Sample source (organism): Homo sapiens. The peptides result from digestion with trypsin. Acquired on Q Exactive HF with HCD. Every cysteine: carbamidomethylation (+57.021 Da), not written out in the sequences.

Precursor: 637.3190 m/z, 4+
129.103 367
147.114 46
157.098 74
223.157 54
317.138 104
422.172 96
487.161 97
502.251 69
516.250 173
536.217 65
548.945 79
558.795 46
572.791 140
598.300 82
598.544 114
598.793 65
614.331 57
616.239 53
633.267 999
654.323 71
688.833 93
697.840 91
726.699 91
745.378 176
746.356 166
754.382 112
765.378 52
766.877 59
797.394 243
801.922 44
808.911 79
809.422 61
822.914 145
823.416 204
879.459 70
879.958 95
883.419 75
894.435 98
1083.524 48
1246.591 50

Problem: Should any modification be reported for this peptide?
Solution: Yes, it carries carbamylation on the N-terminus.

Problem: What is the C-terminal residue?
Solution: The residue is lysine (K).

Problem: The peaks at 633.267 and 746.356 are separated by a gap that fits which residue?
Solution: That is a gap of 113.089, so it matches leucine or isoleucine (L/I) (residue mass 113.084).

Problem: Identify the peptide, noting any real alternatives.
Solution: [+43.0058]-LPDERGPLEHLYSLHIPNCDK
Match confidence: 0.90

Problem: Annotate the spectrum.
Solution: 129.103 = a1; 147.114 = y1; 157.098 = b1; 317.138 = y5^2+; 422.172 = y3; 487.161 = PNCD internal; 536.217 = y4; 598.300 = y20^4+; 616.239 = y5-NH3; 633.267 = y5; 654.323 = b5; 726.699 = y18^3+; 746.356 = y6; 766.877 = b13-H2O^2+; 797.394 = y20^3+; 823.416 = b14-H2O^2+; 883.419 = y7; 1083.524 = y9; 1246.591 = y10